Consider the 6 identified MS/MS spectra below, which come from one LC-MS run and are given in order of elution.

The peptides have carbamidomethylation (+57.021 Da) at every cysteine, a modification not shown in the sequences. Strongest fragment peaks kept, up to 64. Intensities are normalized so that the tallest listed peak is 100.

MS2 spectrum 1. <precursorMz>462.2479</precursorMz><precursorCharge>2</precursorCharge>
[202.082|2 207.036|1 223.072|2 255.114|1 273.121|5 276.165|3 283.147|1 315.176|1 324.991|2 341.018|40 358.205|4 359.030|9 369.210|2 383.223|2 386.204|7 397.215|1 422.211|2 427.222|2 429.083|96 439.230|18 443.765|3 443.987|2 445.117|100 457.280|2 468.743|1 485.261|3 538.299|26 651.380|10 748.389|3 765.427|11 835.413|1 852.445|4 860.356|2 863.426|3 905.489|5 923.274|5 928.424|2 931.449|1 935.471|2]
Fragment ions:
276.165,y2 +TR
439.230,y3 +Y
538.299,y4 +V
651.380,y5 +L
765.427,y6 +N
383.223,y6²⁺
852.445,y7 +S
273.121,b3 +ASN
386.204,b4 +L
485.261,b5 +V
422.211,y3-NH3
748.389,y6-NH3
835.413,y7-NH3
255.114,b3-H2O
358.205,a4
457.280,a5
Assignment: ASNLVYTR (prob. 0.99)
Formula: C40H66N12O13
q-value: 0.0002
Protein's organism: Klebsiella pneumoniae
Observed mass: 922.481 Da

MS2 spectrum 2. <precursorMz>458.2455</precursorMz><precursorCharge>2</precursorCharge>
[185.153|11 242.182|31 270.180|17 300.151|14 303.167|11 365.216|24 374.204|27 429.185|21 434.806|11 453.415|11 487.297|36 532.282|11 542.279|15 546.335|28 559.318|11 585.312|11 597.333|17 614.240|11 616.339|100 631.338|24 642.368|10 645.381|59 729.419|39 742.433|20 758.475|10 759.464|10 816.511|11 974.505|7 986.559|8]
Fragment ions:
303.167,y2 +QR
374.204,y3 +A
487.297,y4 +L
616.339,y5 +E
729.419,y6 +I
365.216,y6²⁺
300.151,b3 +DAI
429.185,b4 +E
542.279,b5 +L
Assignment: DAIELAQR (prob. 0.99)
Formula: C38H66N12O14
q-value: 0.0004
Protein's organism: Klebsiella pneumoniae
Observed mass: 914.476 Da

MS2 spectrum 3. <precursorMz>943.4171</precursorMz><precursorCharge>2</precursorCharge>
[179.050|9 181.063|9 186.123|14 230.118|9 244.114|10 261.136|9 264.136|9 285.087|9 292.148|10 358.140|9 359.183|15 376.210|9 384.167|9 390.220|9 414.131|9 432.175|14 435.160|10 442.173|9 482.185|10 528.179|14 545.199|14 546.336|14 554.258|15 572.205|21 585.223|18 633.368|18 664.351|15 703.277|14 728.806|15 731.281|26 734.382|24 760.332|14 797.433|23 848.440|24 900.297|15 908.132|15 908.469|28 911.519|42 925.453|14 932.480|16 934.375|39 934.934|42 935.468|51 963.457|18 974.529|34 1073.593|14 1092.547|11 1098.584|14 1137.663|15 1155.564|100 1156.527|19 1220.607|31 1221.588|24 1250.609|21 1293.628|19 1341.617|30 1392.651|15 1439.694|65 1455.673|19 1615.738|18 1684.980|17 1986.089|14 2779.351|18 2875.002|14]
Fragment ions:
376.210,y3 +QTK
546.336,y5 +GL
633.368,y6 +S
734.382,y7 +T
848.440,y8 +N
935.468,y9 +S
1098.584,y10 +Y
1155.564,y11 +G
1341.617,y12 +W
1455.673,y13 +N
545.199,b4
731.281,b5 +W
359.183,y3-NH3
528.179,b4-NH3
703.277,a5
934.934,prec-NH3²⁺
Assignment: WDENWGYSNTSGLQTK (prob. 0.99)
Formula: C83H116N22O29
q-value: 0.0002
Observed mass: 1884.820 Da

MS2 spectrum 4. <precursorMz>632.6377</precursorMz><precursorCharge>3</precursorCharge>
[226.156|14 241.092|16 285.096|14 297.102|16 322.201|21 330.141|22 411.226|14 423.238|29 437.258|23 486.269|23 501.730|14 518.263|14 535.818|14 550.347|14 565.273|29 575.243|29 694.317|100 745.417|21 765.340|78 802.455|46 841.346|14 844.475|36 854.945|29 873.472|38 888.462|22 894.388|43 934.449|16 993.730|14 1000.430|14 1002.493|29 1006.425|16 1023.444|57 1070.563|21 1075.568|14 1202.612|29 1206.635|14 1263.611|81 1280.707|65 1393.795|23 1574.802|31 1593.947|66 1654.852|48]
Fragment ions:
565.273,y4
694.317,y5 +E
765.340,y6 +A
894.388,y7 +E
1023.444,y8 +E
802.455,b7
873.472,b8 +A
437.258,b8²⁺
1002.493,b9 +E
1202.612,b11 +EA
1006.425,y8-NH3
518.263,internal-EFIQ
Assignment: GKEFIQVAEEAEQDFR (prob. 0.90)
Formula: C83H126N22O29
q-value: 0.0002
Protein's organism: Klebsiella pneumoniae
Observed mass: 1894.891 Da

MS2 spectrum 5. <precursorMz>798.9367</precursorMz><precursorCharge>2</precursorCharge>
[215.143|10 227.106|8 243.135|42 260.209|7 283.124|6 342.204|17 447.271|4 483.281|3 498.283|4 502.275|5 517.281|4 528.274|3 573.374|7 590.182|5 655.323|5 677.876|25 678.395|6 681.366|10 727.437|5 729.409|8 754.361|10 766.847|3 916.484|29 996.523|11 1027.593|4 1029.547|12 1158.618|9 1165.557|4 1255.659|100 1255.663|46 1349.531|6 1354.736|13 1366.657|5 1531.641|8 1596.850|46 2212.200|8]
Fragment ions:
916.484,y8
1029.547,y9 +I
1158.618,y10 +E
1255.663,y11 +P
1354.736,y12 +V
677.876,y12²⁺
243.135,b2 +IE
342.204,b3 +V
681.366,b6 +PEI
996.523,b9 +GEE
215.143,a2
1596.850,prec
Assignment: IEVPEIGEEVLEIK (prob. 0.90)
Formula: C72H121N15O25
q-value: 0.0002
Observed mass: 1595.859 Da

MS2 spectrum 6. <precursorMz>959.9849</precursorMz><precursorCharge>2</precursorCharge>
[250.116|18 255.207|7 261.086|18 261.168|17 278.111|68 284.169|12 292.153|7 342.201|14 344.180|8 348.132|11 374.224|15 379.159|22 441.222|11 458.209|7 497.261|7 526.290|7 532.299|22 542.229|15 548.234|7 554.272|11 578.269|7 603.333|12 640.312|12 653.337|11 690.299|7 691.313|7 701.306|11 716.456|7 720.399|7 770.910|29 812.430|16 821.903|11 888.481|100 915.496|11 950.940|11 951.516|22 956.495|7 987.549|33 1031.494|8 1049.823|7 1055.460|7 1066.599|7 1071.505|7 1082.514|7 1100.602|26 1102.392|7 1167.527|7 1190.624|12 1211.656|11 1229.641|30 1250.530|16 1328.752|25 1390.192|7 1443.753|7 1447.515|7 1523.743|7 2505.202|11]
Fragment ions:
374.224,y3 +LNK
532.299,y5 +GT
603.333,y6 +A
716.456,y7 +I
888.481,y9 +GD
987.549,y10 +V
1100.602,y11 +L
1229.641,y12 +E
1328.752,y13 +V
1443.753,y14 +D
770.910,y15²⁺ +P
278.111,b2 +NY
379.159,b3 +T
690.299,b6 +PDV
1031.494,b9 +ELV
1211.656,y12-H2O
1523.743,y15-NH3
812.430,y16-H2O²⁺
261.086,b2-NH3
458.209,b4-H2O
1071.505,b10-NH3
250.116,a2
950.940,prec-H2O²⁺
951.516,prec-NH3²⁺
342.201,internal-VEL
554.272,internal-PDVEL
653.337,internal-PDVELV
Assignment: NYTPDVELVGDIAGTLNK (prob. 0.99)
Formula: C84H135N21O30
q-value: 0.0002
Observed mass: 1917.955 Da

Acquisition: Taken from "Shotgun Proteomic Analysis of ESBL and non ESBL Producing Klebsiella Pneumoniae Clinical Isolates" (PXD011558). The origin of the sample is Klebsiella pneumoniae subsp. pneumoniae KP5-1. Shotgun proteomics of clinical Klebsiella pneumoniae isolates, comparing isolates that produce extended-spectrum beta-lactamase (ESBL) with non-producers. Proteins reduced with DTT, alkylated with iodoacetamide and digested overnight with trypsin at 37°C; analysed by shotgun LC-MS/MS on a TripleTOF 5600. Protein digestion was performed with trypsin. Instrument | TripleTOF 5600.